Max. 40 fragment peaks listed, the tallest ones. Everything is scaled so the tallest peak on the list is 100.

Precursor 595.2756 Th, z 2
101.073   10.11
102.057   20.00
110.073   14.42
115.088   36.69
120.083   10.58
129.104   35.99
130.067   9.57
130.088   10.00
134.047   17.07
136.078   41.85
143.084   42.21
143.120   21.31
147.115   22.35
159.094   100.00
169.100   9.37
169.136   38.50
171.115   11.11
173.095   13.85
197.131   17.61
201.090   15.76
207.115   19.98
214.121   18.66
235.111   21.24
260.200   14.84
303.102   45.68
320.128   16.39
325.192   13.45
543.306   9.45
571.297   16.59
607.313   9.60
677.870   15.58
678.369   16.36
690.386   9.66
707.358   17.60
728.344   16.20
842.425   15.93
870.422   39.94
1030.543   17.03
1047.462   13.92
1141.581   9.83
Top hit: AAAAVHEGYWD
Reliability: 0.99
Mass error: +14.0 ppm; Intensity explained: 50%; Bond coverage: 5 of 10; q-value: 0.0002; Taxon: Carnobacterium divergens; Stretches of unproven order: A4-G8
Fragment ions: 102.057: Imm-E; 110.073: Imm-H; 115.088: a2+; 134.047: y1+; 136.078: Imm-Y; 143.084: b2+; 143.120: AV-CO internal; 159.094: Imm-W; 171.115: AV internal; 214.121: b3+; 320.128: y2+; 707.358: b8+; 842.425: a9+; 870.422: b9+; 1047.462: y9+

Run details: Sample details: material: bacterial cells; medium: meat simulation medium; time: exponential growth phase. Digestion: trypsin. These are HCD spectra acquired on Q Exactive HF-X.